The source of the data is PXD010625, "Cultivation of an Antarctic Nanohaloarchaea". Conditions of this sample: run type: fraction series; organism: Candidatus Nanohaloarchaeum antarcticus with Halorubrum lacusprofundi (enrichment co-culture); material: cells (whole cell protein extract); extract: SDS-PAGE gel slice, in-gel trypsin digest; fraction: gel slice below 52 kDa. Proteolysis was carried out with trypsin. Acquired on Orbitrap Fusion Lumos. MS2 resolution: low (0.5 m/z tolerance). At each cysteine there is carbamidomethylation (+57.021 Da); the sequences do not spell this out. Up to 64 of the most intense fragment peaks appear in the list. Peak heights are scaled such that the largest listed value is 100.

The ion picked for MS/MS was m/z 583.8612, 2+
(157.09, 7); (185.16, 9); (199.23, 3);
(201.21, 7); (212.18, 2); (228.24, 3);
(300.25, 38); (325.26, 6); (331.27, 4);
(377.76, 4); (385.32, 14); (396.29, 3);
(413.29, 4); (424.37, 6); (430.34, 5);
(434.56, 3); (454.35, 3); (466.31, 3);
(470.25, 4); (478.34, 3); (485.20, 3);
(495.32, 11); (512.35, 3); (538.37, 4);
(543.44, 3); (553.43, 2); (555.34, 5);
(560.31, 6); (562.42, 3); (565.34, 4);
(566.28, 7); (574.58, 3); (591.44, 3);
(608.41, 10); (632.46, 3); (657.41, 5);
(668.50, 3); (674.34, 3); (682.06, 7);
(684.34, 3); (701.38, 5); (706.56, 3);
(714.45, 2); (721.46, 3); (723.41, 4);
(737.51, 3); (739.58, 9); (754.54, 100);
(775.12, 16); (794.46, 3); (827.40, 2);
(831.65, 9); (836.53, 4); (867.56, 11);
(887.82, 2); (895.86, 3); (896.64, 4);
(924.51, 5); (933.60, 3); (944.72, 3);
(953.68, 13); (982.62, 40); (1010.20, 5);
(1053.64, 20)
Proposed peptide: LADIPNIVAIK
Posterior probability: 99%
Modifications: none
Molecular formula: C54H95N13O15
Calculated mass: 1165.7071 Da
Precursor mass error: +0.7 ppm
Cleavages seen: 8 of 10
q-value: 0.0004
Order not fixed by the main ion series: A9-K11
Peak annotations: 331.27 = y3, 430.34 = y4, 543.44 = y5, 657.41 = y6, 754.54 = y7, 377.76 = y7^2, 867.56 = y8, 982.62 = y9, 1053.64 = y10, 185.16 = b2, 300.25 = b3, 836.53 = b8, 157.09 = a2, 385.32 = a4